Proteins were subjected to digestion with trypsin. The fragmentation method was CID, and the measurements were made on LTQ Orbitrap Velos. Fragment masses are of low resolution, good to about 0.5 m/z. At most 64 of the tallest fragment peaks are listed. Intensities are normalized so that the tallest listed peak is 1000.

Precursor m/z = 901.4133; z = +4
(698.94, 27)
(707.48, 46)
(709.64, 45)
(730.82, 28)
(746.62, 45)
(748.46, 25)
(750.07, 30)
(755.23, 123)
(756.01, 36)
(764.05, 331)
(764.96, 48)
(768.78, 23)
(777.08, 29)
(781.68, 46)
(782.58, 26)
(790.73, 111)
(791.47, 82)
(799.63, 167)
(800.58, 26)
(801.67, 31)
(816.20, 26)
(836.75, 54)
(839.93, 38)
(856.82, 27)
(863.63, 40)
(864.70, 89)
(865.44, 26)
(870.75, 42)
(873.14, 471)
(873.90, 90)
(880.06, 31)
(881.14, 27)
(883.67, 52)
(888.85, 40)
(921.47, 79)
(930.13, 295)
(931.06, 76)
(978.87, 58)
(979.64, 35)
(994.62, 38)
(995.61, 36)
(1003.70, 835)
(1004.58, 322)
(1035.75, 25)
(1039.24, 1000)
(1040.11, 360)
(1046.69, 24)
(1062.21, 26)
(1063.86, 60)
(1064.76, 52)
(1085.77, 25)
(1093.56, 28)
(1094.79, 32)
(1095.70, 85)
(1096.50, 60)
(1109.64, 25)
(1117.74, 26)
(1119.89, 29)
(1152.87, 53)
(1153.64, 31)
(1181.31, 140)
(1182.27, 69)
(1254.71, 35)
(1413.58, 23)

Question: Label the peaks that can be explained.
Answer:
y10 1046.69
y11 1117.74
y18(2+) 1003.70
y19(2+) 1039.24
y20(2+) 1095.70
y22(2+) 1181.31
b6 748.46
b12 1413.58
b13(2+) 764.05
b14(2+) 799.63
y16(2+) or b15(2+) 873.14
y17(2+) or b16(2+) 930.13

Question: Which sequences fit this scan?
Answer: YYHVNADMTFGNLAFNPDDYHAAVDEVIAAMK (confidence 0.99)